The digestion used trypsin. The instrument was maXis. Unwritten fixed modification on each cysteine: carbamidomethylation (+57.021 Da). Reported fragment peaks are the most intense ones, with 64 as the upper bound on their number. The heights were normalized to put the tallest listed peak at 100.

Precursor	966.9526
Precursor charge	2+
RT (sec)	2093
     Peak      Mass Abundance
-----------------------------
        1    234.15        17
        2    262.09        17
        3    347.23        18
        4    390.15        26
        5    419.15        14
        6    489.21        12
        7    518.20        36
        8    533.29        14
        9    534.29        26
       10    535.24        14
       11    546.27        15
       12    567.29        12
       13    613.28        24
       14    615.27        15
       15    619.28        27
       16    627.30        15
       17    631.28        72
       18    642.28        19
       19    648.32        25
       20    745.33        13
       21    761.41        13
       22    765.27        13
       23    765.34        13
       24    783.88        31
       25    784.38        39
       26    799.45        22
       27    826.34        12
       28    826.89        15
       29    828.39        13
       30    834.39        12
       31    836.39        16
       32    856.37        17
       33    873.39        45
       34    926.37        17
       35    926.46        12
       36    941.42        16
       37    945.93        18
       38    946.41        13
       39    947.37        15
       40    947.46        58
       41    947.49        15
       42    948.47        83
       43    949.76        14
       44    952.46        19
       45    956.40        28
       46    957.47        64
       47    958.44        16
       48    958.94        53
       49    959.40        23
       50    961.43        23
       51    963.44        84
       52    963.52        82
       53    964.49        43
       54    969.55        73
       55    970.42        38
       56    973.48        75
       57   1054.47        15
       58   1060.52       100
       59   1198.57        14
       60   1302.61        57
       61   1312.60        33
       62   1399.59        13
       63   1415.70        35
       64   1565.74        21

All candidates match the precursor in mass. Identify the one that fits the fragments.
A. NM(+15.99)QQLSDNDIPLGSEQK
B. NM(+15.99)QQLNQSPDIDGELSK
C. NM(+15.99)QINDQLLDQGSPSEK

B (NM(+15.99)QQLNQSPDIDGELSK).

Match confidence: 99%
Peak labels:
1060.52 y10+
973.48 y9+
631.28 b5+
1302.61 y12+
873.39 b7+
518.20 b4+
1415.70 y13+
390.15 b3+
648.32 y6+
613.28 b5-H2O+
347.23 y3+
856.37 b7-NH3+
262.09 b2+
234.15 y2+
958.44 precursor-NH3++
533.29 y5+
761.41 y7+
745.33 b6+
567.29 b5-CH4SO+